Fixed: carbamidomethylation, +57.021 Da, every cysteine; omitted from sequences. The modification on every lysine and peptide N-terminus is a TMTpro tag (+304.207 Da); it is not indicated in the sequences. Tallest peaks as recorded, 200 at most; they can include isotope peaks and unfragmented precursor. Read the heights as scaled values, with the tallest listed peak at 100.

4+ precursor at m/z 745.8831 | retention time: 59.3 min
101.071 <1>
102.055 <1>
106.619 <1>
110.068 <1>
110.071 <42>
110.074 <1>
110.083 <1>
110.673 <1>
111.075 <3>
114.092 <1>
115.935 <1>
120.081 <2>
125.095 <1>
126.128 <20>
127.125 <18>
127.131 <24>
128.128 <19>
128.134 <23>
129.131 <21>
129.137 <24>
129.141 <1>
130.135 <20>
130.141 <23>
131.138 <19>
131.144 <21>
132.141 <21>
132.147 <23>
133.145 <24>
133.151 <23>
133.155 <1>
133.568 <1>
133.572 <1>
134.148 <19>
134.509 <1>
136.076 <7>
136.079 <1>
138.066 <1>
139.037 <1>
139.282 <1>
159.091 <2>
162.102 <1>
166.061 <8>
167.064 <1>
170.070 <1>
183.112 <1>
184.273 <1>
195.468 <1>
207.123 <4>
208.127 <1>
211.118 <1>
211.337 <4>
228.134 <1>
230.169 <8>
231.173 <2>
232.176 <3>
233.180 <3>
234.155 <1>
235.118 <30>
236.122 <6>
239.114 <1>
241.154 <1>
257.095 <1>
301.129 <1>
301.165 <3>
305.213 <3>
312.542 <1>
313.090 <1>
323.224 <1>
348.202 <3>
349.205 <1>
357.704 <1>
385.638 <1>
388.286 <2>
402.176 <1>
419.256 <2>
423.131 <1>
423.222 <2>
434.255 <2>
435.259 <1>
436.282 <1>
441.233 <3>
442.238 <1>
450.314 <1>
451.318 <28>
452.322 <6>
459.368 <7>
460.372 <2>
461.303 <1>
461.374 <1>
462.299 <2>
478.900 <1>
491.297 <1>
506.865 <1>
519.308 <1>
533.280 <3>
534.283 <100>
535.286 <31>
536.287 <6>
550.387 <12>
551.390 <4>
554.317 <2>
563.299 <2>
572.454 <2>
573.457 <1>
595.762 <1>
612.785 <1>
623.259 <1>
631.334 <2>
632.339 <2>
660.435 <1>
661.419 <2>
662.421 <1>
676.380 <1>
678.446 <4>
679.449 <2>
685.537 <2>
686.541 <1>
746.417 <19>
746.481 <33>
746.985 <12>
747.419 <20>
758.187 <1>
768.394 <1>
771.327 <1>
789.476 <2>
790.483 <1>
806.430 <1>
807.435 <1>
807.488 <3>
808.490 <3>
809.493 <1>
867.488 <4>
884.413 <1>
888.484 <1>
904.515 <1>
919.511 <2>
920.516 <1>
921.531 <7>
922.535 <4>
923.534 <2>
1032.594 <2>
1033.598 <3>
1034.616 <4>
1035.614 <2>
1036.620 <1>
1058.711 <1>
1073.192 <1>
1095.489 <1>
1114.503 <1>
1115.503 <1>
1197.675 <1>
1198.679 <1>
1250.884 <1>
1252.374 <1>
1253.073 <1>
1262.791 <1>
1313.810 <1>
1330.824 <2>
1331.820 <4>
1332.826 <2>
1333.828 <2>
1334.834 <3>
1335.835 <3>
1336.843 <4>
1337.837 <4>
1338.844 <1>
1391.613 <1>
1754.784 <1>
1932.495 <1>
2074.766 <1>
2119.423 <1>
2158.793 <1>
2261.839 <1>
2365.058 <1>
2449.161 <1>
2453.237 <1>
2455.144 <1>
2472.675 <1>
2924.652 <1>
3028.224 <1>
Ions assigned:
ion	m/z
imm Q	101.071
imm E	102.055
imm H	110.071
imm F	120.081
reporter ion	126.128
reporter ion	127.125
reporter ion	127.131
reporter ion	128.128
reporter ion	128.134
reporter ion	129.131
reporter ion	129.137
reporter ion	129.141
reporter ion	130.135
reporter ion	130.141
reporter ion	131.138
reporter ion	131.144
reporter ion	132.141
reporter ion	132.147
reporter ion	133.145
reporter ion	133.151
reporter ion	133.155
reporter ion	134.148
imm Y	136.076
int(PH-CO)	207.123
int(PH-CO) isotope	208.127
int(TH-CO)	211.118
int(LN)	228.134
int(PH)	235.118
int(PH) isotope	236.122
int(TH)	239.114
int(HY)	301.129
cleaved tag	305.213
int(PHL)	348.202
int(PHL) isotope	349.205
int(THY)	402.176
b1	419.256
int(CDF)	423.131
y1	451.318
y1 isotope	452.322
b2	534.283
b2 isotope	535.286
b2 2nd isotope	536.287
y2	550.387
y2 isotope	551.390
int(PHLCD)	623.259
b3	631.334
b3 isotope	632.339
y3-H2O	660.435
y3-NH3	661.419
y3-NH3 isotope	662.421
y3	678.446
y3 isotope	679.449
b4	768.394
y4-H2O	789.476
y4-H2O isotope	790.483
y4	807.488
y4 isotope	808.490
y4 2nd isotope	809.493
y5	921.531
y5 isotope	922.535
y5 2nd isotope	923.534
y6	1034.616
y6 isotope	1035.614
y6 2nd isotope	1036.620
y7	1197.675
Best hit: NDPHLCDFIETHYLNEQVK (0.99)
Modified residues: only the fixed ones
Molecular formula: C120[13C]14H204N30[15N]4O40S
Monoisotopic mass: 2979.5046 Da
Precursor error: -0.4 ppm
Matched intensity: 72%
Precursor neutral mass: 2979.503 Da
Order not fixed by the main ion series: L5-H12

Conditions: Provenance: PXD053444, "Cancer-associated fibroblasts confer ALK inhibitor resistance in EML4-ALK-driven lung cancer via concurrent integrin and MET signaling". The sample is from Homo sapiens. The sample: run type: fraction series; extract: whole proteome (no phospho-enrichment); tmt channels: vehicle (DMSO) or ALK inhibitor (AL1), monoculture or coculture with fibroblasts, 4 replicates each; fraction: 11. Enzymatic digestion was performed using trypsin. The mass spectrometer used was Q Exactive, with HCD as the fragmentation method.